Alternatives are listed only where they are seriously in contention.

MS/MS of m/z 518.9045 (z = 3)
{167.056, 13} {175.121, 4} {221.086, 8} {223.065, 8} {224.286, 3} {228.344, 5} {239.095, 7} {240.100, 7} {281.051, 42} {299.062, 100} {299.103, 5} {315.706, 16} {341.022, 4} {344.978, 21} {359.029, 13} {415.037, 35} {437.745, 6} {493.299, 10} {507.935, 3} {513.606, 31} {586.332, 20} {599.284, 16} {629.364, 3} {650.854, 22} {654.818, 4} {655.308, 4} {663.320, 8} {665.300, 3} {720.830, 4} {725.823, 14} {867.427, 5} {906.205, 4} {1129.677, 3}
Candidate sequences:
1. NDQC(cam)YEDIRVSR (90%)
Elemental formula: C62H99N21O24S | Calculated mass: 1553.6893 Da | Precursor error: +1.6 ppm | Bond coverage: 6 of 11 | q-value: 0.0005 | Protein: Coronin-1B (Coro1b, Q9WUM3) | Protein positions: 22-33 | Protein's organism: Mus musculus | Precursor neutral mass: 1553.692 Da
Fragment matches:
175.121,y1
315.706,y5^2
437.745,y7^2
599.284,y9^2
663.320,y10^2
720.830,y11^2

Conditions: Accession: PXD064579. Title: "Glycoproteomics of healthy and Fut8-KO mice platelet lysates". Sample source (organism): Mus musculus. Conditions of this sample: material: platelet lysate; extract: HILIC glycopeptide enrichment of tryptic peptides. The peptides come from proteins digested with trypsin. Instrument: Orbitrap Exploris 480 (fragmentation by HCD).